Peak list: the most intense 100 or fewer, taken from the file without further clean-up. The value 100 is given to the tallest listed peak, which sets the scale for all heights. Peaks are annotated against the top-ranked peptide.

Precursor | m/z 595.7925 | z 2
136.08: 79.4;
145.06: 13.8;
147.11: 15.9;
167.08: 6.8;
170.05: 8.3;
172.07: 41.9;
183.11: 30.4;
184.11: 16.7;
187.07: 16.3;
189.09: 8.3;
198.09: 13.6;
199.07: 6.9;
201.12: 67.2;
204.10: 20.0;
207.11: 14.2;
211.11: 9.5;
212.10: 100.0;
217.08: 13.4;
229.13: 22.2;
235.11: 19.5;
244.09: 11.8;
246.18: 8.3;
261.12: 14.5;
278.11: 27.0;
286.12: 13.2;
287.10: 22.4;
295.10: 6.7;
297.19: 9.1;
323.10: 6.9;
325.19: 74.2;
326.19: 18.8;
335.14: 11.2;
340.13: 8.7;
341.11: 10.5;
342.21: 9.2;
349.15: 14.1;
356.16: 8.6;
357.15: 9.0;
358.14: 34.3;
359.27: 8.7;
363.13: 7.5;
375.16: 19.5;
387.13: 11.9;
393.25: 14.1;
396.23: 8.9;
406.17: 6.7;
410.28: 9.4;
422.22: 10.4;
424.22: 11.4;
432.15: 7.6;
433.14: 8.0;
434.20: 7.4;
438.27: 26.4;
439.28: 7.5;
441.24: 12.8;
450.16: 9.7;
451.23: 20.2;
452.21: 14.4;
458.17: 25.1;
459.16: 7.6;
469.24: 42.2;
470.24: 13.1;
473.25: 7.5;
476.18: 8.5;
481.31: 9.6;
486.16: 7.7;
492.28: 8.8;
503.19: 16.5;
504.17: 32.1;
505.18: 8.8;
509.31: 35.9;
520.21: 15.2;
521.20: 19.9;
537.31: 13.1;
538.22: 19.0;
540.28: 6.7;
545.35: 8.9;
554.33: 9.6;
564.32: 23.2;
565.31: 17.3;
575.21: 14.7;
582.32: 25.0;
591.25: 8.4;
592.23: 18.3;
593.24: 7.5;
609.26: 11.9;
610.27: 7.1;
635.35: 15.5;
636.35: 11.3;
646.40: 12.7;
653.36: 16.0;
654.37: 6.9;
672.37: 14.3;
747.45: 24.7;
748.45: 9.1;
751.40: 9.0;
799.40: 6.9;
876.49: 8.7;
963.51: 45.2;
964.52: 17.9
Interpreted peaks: 136.08 Imm-Y, 325.19 PNL internal, 469.24 b5, 509.31 PNLLA internal, 358.14 y4-17, 438.27 PNLL internal, 582.32 b6, 564.32 b6-18, 451.23 b5-18, 204.10 y2, 521.20 y5-17, 375.16 y4, 538.22 y5, 326.19 PNL internal 13C, 592.23 y6-17, 187.07 y2-17, 653.36 b7, 635.35 b7-18, 261.12 y3, 452.21 b5-17, 672.37 PNLLAY internal, 349.15 AYN internal, 145.06 b2, 286.12 NGN internal, 470.24 b5 13C, 441.24 a5, 609.26 y6, 244.09 y3-17, 636.35 b7-18 13C, 335.14 YNG internal, 554.33 a6, 357.15 y4-18, 356.16 b4, 439.28 PNLL internal 13C, 799.40 b8-17, 654.37 b7 13C
Proposed peptide: GSPNLLAYNGNA (prob. 99%)
Molecular formula: C51H79N15O18
Precursor mass error: -1.9 ppm
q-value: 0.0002
Residues the ladder does not order: G1-S2, P3-N4, N11-A12

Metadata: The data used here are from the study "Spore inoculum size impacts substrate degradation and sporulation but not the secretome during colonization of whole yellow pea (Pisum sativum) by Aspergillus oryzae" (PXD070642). The study covers Lathyrus oleraceus and Aspergillus oryzae RIB40. Sample conditions: material: aqueous extract of colonized pea; time: 7 days; medium: whole yellow pea (solid-state fermentation). The protease here was trypsin. Source instrument: Orbitrap Exploris 480.